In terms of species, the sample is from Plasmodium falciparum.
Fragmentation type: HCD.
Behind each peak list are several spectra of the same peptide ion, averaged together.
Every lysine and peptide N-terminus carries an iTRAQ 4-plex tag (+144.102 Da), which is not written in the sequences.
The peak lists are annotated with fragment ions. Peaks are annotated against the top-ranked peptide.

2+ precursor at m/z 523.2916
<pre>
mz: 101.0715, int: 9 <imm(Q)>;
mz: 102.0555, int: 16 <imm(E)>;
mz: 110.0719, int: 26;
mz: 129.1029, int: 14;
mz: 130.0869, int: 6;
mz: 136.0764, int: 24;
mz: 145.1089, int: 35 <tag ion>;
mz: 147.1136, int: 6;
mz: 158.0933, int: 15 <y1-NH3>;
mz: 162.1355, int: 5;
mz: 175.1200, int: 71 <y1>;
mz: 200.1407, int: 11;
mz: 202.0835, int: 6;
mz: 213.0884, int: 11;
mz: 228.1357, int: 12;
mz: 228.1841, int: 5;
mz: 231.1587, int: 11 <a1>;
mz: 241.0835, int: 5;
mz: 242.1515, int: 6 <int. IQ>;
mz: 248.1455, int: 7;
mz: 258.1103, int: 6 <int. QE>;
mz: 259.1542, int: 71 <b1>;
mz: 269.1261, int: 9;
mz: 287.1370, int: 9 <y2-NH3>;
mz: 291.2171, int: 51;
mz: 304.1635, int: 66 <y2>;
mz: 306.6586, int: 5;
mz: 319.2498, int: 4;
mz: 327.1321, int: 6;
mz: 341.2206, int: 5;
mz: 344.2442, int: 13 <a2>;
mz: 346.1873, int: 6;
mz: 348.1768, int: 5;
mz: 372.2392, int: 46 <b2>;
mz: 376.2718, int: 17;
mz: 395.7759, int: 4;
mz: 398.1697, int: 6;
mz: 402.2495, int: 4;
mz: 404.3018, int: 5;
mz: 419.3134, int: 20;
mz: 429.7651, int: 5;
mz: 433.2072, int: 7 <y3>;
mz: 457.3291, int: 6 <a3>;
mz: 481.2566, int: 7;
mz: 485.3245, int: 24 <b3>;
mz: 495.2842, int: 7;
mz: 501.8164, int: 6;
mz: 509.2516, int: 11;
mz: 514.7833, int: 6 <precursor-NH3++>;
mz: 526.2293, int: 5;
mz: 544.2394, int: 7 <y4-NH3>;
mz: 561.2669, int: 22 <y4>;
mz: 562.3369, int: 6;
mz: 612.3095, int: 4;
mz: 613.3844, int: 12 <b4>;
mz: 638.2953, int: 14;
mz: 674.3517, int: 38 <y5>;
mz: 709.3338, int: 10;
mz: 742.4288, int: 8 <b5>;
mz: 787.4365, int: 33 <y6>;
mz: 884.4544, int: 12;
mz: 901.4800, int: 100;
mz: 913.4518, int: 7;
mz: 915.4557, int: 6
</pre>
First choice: NIIQEER (99%)
Modified residues: only the fixed ones | Molecular formula: C41[13C]3H76N13[15N]O15 | Bond coverage: 6 of 6